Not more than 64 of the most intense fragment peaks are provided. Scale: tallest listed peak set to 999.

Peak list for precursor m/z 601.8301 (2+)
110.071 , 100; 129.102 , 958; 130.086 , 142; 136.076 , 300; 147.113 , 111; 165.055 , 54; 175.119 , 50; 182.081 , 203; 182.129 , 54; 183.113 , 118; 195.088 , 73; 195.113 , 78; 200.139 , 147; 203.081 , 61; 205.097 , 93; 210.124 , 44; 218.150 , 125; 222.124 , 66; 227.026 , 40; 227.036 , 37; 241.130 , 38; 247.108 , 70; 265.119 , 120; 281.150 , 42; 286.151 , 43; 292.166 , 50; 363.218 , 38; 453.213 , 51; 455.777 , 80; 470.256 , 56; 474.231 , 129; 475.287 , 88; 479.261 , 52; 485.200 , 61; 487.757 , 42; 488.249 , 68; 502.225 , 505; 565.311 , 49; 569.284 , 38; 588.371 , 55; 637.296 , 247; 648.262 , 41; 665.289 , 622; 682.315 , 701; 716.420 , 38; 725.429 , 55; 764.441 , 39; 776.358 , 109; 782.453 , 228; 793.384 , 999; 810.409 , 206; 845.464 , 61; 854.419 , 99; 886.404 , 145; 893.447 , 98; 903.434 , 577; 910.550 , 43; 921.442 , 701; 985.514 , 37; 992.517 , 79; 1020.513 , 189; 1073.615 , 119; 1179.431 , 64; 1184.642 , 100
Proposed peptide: EYKGHLSGLAK
Probability: 99%
Modifications: none | Elemental formula: C54H87N15O16 | Monoisotopic mass: 1201.6455 Da | Share of listed intensity explained: 28% | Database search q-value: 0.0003 | Source protein: Plectin (PLEC, Q15149) | Position in protein: 913-923 | Observed mass: 1201.646 Da | Residues whose order the peaks leave open: S7-L9
Fragment assignments: 147.11 -> y1 | 218.15 -> y2 | 475.29 -> y5 | 588.37 -> y6 | 725.43 -> y7 | 363.22 -> y7^2 | 782.45 -> y8 | 910.55 -> y9 | 455.78 -> y9^2 | 1073.62 -> y10 | 985.51 -> b9 | 129.10 -> y1-H2O | 130.09 -> y1-NH3 | 200.14 -> y2-H2O | 764.44 -> y8-H2O | 854.42 -> b8-H2O | 265.12 -> a2 | 110.07 -> H immonium | 136.08 -> Y immonium
Looks chimeric with: RESEYKQVY [z=2] - 182.08 -> y1 | 281.15 -> y2 | 286.15 -> b2 | 502.23 -> b4 | 665.29 -> b5 | 793.38 -> b6 | 921.44 -> b7 | 1020.51 -> b8

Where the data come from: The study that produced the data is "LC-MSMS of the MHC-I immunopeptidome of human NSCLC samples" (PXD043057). Organism: Homo sapiens. Sample conditions: material: lung tumor tissue; clinical group: non-small cell lung carcinoma; extract: MHC class I immunoprecipitation (W6/32), eluted peptides. The peptides were analyzed without enzymatic digestion. Spectra from orbitrap.